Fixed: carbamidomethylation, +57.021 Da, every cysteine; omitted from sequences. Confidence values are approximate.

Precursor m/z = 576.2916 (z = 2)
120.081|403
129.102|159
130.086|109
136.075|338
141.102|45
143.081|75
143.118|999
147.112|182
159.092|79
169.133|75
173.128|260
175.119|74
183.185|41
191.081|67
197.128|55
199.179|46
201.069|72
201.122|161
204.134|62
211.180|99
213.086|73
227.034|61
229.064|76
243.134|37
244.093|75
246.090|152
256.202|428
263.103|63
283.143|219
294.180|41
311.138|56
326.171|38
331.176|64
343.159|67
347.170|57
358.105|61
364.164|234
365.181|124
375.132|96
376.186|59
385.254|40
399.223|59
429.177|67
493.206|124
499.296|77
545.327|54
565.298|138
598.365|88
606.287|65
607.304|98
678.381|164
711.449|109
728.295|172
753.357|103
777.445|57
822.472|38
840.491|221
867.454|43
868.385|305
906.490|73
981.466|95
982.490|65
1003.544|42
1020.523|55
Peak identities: 129.10 is y1-H2O | 130.09 is y1-NH3 | 147.11 is y1 | 159.09 is imm(W) | 229.06 is b2-NH3 | 246.09 is b2 | 331.18 is y5-NH3++ | 347.17 is y2-H2O | 358.11 is b3-NH3 | 365.18 is y2 | 375.13 is b3 | 565.30 is y4 | 678.38 is y5 | 777.45 is y6 | 906.49 is y7 | 1020.52 is y8
Plausible peptides: {"MNEVISLW[Dioxidation]K": 0.90}
Modified residues: dioxidation on W8 | Chemical formula: C51H82N12O16S | Theoretical neutral mass: 1150.5692 Da | Mass error: -0.5 ppm | Intensity explained: 21% | Protein: Spectrin alpha chain, non-erythrocytic 1 (SPTAN1, Q13813) | Species: Homo sapiens | Stretches of unproven order: S6-L7

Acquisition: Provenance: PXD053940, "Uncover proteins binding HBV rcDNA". organism=Homo sapiens. Sample conditions: strain: HepG2-NTCP-K7; material: cell extract; time: 5 min; extract: streptavidin bead pull-down, urea elution. Enzymatic digestion was performed using trypsin. Which instrument and fragmentation? Orbitrap Exploris 480 and HCD.